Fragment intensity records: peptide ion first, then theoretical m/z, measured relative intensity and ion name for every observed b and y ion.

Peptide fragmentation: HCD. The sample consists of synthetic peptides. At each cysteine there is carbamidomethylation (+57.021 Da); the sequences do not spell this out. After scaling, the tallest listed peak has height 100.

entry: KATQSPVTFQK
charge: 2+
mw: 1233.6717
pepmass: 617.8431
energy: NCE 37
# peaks
147.11 [74.27] = y1
200.14 [42.85] = b2
275.17 [48.57] = y2
301.19 [17.14] = b3
307.17 [8.57] = b6++
360.21 [2.86] = y6++
407.23 [14.28] = b8++
422.24 [59.97] = y3
429.25 [8.57] = b4
516.28 [28.56] = b5
523.29 [88.56] = y4
613.33 [5.71] = b6
622.36 [8.57] = y5
712.40 [37.13] = b7
719.41 [100.00] = y6
806.44 [59.97] = y7
813.45 [37.13] = b8
934.50 [8.57] = y8
960.51 [22.86] = b9
1035.55 [39.99] = y9
1088.57 [11.43] = b10
1106.58 [28.56] = y10

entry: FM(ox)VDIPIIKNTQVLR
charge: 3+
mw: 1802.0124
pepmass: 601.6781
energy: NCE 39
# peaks
175.12 [35.01] = y1
288.20 [9.00] = y2
295.11 [52.00] = b2
387.27 [10.00] = y3
394.18 [7.00] = b3
429.76 [15.00] = y7++
486.30 [15.00] = y8++
509.21 [16.00] = b4
515.33 [17.00] = y4
542.85 [5.00] = y9++
591.37 [83.01] = y10++
616.38 [33.01] = y5
622.29 [9.00] = b5
647.91 [8.00] = y11++
705.43 [3.00] = y12++
719.34 [3.00] = b6
730.42 [100.00] = y6
754.96 [4.00] = y13++
858.52 [85.01] = y7
971.60 [62.99] = y8
1084.68 [18.99] = y9
1181.74 [60.99] = y10
1294.82 [2.00] = y11
1409.85 [2.00] = y12

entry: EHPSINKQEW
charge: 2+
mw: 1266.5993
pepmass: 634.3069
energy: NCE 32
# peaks
205.10 [14.00] = y1
267.11 [100.00] = b2
334.14 [2.00] = y2
364.16 [4.00] = b3
451.19 [2.00] = b4
462.20 [2.00] = y3
467.74 [2.00] = b8++
501.26 [10.00] = y8++
532.26 [4.00] = b9++
564.28 [2.00] = b5
569.79 [5.00] = y9++
590.29 [9.00] = y4
678.32 [6.00] = b6
704.34 [9.00] = y5
806.42 [3.00] = b7
817.42 [5.00] = y6
904.45 [6.00] = y7
1001.51 [56.01] = y8
1063.52 [3.00] = b9

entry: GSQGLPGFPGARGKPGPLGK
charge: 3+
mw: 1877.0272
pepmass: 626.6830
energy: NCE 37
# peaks
145.06 [4.00] = b2
147.11 [3.00] = y1
204.13 [4.00] = y2
273.12 [4.00] = b3
330.14 [11.00] = b4
414.27 [7.00] = y4
443.22 [3.00] = b5
471.29 [2.00] = y5
567.84 [17.00] = y12++
568.35 [24.00] = y6
641.37 [5.00] = y13++
669.89 [9.00] = y14++
718.41 [100.00] = y15++
753.46 [2.00] = y8
774.95 [3.00] = y16++
803.46 [8.00] = y17++
1037.62 [2.00] = y11
1134.67 [14.00] = y12
1338.76 [2.00] = y14

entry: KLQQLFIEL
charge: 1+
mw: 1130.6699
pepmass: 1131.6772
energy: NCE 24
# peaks
498.30 [7.00] = b4
611.39 [20.00] = b5
758.46 [41.99] = b6
871.54 [100.00] = b7
890.50 [8.00] = y7
1000.58 [73.00] = b8
1003.58 [4.00] = y8

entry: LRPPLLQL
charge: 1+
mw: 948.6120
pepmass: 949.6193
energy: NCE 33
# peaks
270.19 [7.00] = b2
583.38 [4.00] = y5
680.43 [100.00] = y6
690.47 [4.00] = b6
818.52 [7.00] = b7
836.54 [64.99] = y7

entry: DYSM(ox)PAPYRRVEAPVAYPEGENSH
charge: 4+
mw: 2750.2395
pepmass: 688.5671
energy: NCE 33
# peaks
156.08 [45.00] = y1
243.11 [13.00] = y2
279.10 [4.00] = b2
357.15 [12.00] = y3
366.13 [3.00] = b3
385.16 [100.00] = y7++
466.69 [8.00] = y8++
486.19 [3.00] = y4
543.22 [38.99] = y5
672.26 [21.00] = y6
741.35 [5.00] = b12++
747.03 [1.00] = y20+++
769.31 [56.98] = y7
776.86 [12.00] = b13++
825.06 [2.00] = y22+++
825.39 [4.00] = b14++
874.92 [20.00] = b15++
910.44 [62.99] = b16++
932.37 [1.00] = y8
991.98 [21.00] = b17++

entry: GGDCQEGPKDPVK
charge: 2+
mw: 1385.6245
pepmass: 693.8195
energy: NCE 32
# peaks
115.05 [2.00] = b2
147.11 [46.00] = y1
230.08 [7.00] = b3
246.18 [10.00] = y2
343.23 [100.00] = y3
390.11 [8.00] = b4
458.26 [11.00] = y4
499.27 [1.00] = y9++
518.17 [5.00] = b5
522.71 [3.00] = b10++
571.23 [4.00] = b11++
579.28 [18.01] = y10++
586.36 [2.00] = y5
620.77 [2.00] = b12++
636.80 [6.00] = y11++
647.21 [7.00] = b6
665.31 [2.00] = y12++
683.41 [12.00] = y6
704.23 [4.00] = b7
740.43 [34.01] = y7
869.47 [17.00] = y8
929.38 [4.00] = b9
997.53 [4.00] = y9
1044.41 [60.99] = b10
1141.46 [2.00] = b11
1157.56 [1.00] = y10
1240.53 [14.00] = b12

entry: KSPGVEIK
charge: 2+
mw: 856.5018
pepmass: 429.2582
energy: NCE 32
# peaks
147.11 [32.31] = y1
216.13 [13.85] = b2
260.20 [23.08] = y2
321.69 [27.70] = y6++
389.24 [6.16] = y3
488.31 [4.62] = y4
545.33 [18.46] = y5
598.32 [6.16] = b6
642.38 [100.00] = y6
711.40 [7.69] = b7
729.41 [53.87] = y7

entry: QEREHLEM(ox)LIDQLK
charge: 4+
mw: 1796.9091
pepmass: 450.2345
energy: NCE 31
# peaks
147.11 [12.00] = y1
260.20 [13.00] = y2
308.15 [4.00] = b7+++
340.66 [7.00] = b5++
388.26 [7.00] = y3
397.20 [8.00] = b6++
461.72 [56.98] = b7++
503.28 [70.02] = y4
535.24 [100.00] = b8++
591.78 [13.00] = b9++
616.37 [15.00] = y5
680.31 [10.00] = b5
729.45 [3.00] = y6
793.40 [3.00] = b6
922.44 [3.00] = b7